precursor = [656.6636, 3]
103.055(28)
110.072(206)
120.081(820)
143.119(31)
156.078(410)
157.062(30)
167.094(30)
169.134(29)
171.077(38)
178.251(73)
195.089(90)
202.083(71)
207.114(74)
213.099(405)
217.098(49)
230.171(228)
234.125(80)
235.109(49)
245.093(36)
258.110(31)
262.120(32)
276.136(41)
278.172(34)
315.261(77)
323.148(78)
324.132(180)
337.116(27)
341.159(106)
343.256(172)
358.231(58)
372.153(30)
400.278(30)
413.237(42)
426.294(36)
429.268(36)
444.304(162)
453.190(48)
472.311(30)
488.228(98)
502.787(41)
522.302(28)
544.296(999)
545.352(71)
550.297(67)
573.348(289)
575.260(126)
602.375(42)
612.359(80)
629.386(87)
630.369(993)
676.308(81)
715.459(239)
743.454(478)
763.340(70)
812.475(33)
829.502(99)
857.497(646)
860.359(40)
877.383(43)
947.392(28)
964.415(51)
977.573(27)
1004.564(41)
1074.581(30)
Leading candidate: [+229.1629]-LTEGLNFSNSTSFQGH
Estimated probability: 0.99
Calculated monoisotopic mass: 1966.9588 Da
Precursor error: +5.2 ppm
Bond coverage: 15 of 15
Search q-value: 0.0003
Taxon: Desulfitobacterium hafniense
Residues whose order the peaks leave open: none
Fragment matches:
| m/z | ion |
|---|---|
| 110.072 | imm(H) |
| 120.081 | imm(F) |
| 156.078 | y1 |
| 195.089 | y2-H2O |
| 202.083 | int. SN |
| 207.114 | int. FS-CO |
| 213.099 | y2 |
| 217.098 | int. FS-H2O |
| 230.171 | cleaved tag |
| 234.125 | int. NF-CO |
| 235.109 | int. FS |
| 262.120 | int. NF |
| 276.136 | int. FQ |
| 315.261 | a1 |
| 323.148 | y3-H2O |
| 324.132 | y3-NH3 |
| 341.159 | y3 |
| 343.256 | b1 |
| 426.294 | b2-H2O |
| 444.304 | b2 |
| 488.228 | y4 |
| 545.352 | a3 |
| 573.348 | b3 |
| 575.260 | y5 |
| 602.375 | a4 |
| 612.359 | b4-H2O |
| 630.369 | b4 |
| 676.308 | y6 |
| 715.459 | a5 |
| 743.454 | b5 |
| 763.340 | y7 |
| 829.502 | a6 |
| 857.497 | b6 |
| 860.359 | y8-NH3 |
| 877.383 | y8 |
| 947.392 | y9-NH3 |
| 964.415 | y9 |
| 1004.564 | b7 |
| 1074.581 | b8-NH3 |

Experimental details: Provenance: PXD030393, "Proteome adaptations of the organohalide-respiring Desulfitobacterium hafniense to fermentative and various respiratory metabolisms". Sample species: Desulfitobacterium hafniense DCB-2. The sample: strain: DCB-2; material: cells; extract: OFF-Gel peptide fraction; fraction: 05. Protease used: trypsin. Instrument: Orbitrap Fusion Lumos (fragmentation by HCD).